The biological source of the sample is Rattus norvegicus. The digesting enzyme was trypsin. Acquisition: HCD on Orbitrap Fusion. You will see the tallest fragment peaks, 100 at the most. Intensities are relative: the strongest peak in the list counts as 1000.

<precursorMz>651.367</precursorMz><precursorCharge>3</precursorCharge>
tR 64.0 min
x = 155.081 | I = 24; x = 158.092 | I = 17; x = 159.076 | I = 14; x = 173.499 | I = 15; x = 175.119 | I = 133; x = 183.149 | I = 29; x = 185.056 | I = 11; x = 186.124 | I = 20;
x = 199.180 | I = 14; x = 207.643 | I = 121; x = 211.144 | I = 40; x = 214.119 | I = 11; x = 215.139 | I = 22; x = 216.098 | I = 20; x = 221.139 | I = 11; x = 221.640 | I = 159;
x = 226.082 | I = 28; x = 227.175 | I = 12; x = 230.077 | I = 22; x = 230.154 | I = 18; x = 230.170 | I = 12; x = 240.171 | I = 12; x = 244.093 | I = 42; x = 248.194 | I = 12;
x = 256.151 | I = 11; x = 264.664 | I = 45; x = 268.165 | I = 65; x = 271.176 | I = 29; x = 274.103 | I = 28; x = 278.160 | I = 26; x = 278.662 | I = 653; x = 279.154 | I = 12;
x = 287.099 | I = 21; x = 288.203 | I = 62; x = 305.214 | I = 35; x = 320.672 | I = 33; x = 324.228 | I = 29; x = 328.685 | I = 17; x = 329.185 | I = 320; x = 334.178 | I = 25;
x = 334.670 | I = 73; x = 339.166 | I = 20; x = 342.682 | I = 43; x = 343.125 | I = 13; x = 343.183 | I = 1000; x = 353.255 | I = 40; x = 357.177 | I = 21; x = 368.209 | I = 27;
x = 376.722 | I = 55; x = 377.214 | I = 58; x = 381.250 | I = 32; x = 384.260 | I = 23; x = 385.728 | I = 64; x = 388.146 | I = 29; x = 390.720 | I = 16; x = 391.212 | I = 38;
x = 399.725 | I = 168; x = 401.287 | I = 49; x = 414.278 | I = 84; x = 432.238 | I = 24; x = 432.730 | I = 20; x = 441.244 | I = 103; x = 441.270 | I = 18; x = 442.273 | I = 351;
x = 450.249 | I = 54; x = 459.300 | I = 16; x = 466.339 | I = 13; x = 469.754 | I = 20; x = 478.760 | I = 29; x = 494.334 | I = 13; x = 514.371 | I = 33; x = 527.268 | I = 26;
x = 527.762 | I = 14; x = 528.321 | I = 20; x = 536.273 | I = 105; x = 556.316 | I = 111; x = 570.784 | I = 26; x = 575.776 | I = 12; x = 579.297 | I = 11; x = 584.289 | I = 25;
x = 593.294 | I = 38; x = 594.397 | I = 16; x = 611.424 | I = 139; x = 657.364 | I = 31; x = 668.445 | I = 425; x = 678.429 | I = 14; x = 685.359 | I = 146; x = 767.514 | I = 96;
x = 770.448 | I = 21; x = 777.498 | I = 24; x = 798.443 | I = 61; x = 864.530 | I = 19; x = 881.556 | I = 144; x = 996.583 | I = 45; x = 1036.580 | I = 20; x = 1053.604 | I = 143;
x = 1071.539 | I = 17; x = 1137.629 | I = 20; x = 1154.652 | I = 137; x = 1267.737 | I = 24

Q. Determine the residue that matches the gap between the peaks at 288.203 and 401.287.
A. The separation is 113.084, consistent with leucine or isoleucine (L/I) at residue mass 113.084.

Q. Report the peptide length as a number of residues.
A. A total of 15 residues.

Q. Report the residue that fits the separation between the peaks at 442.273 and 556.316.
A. A difference of 114.043 is observed; it matches asparagine (N), residue mass 114.043.

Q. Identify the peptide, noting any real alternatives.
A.
1. (tmtpro)-HNELTGDNVGPLILR | 99%

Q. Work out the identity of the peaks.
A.
internal GP: 155.08
y1-NH3: 158.09
internal TG: 159.08
y1: 175.12
internal PL-CO: 183.15
internal NV-CO: 186.12
internal LI-CO: 199.18
internal PL: 211.14
internal NV: 214.12
internal LT: 215.14
internal NE-CO: 216.10
b1^2+: 221.64
internal NE-H2O: 226.08
internal LI: 227.18
internal DN: 230.08
internal NE: 244.09
internal GPL: 268.17
y2-NH3: 271.18
internal TGD: 274.10
b2^2+: 278.66
internal GDN: 287.10
y2: 288.20
intact tag: 305.21
internal PLI: 324.23
b3-H2O^2+: 334.18
b3-NH3^2+: 334.67
internal NEL-H2O: 339.17
b3^2+: 343.18
internal NEL: 357.18
internal GPLI: 381.25
y7^2+: 384.26
internal TGDN: 388.15
b4-H2O^2+: 390.72
b4-NH3^2+: 391.21
b4^2+: 399.73
y3: 401.29
a1: 414.28
b5-H2O^2+: 441.24
b1: 442.27
b5^2+: 450.25
b6-H2O^2+: 469.75
b6^2+: 478.76
y4: 514.37
b7-H2O^2+: 527.27
b7-NH3^2+: 527.76
a2: 528.32
b7^2+: 536.27
b2: 556.32
b8-H2O^2+: 584.29
b8^2+: 593.29
y5-NH3: 594.40
y5: 611.42
a3: 657.36
y6: 668.45
b3: 685.36
y7: 767.51
a4: 770.45
b4: 798.44
y8-NH3: 864.53
y8: 881.56
y9: 996.58
y10-NH3: 1036.58
y10: 1053.60
b7: 1071.54
y11-NH3: 1137.63
y11: 1154.65
y12: 1267.74

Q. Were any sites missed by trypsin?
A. Missed cleavages: none.